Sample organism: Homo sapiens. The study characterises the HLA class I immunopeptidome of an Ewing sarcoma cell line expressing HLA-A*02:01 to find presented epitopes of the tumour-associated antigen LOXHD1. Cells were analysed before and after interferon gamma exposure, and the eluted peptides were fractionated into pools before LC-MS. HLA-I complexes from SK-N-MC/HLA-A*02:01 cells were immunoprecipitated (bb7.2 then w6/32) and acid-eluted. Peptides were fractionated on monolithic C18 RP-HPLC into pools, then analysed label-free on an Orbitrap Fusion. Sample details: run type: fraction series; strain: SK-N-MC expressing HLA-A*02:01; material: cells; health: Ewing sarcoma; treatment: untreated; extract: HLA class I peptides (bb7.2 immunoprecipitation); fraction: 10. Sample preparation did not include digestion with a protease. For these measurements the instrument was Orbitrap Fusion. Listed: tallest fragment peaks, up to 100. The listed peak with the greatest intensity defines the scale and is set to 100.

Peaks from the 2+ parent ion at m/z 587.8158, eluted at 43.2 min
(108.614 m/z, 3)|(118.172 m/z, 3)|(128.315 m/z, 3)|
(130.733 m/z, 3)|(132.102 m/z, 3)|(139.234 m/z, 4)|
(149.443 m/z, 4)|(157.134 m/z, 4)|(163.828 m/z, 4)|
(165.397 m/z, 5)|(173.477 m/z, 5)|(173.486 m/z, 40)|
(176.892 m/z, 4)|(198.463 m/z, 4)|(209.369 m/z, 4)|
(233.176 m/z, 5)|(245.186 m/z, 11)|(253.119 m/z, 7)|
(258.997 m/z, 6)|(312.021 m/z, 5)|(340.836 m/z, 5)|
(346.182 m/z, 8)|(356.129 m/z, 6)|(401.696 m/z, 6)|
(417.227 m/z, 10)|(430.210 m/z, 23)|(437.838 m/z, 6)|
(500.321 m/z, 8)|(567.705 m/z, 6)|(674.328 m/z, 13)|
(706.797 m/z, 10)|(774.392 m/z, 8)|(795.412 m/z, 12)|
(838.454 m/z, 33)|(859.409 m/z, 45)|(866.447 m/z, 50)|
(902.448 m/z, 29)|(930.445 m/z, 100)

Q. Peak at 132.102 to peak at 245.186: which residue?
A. Taking the difference yields 113.084, in agreement with leucine or isoleucine (L/I), residue mass 113.084.

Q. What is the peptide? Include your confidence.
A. RLM[+15.9949]EQQGALL
Posterior probability: 0.99

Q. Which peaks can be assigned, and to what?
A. 132.102 y1; 245.186 y2; 401.696 b6^2+; 417.227 b3; 430.210 b7^2+; 674.328 b5; 795.412 b7-CH4SO; 859.409 b7; 866.447 b8-CH4SO; 902.448 a8; 930.445 b8

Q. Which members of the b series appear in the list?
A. b3, b5, b6, b7 and b8.

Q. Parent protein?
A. Outer dense fiber protein 2 (ODF2, Q5BJF6), residues 285 to 294.

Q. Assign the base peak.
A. Assignment for m/z 930.445: b8, i.e. the first 8 residues (RLMEQQGA), charge 1+.

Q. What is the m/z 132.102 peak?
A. m/z 132.102 is y1: the last residue (L), charge 1+.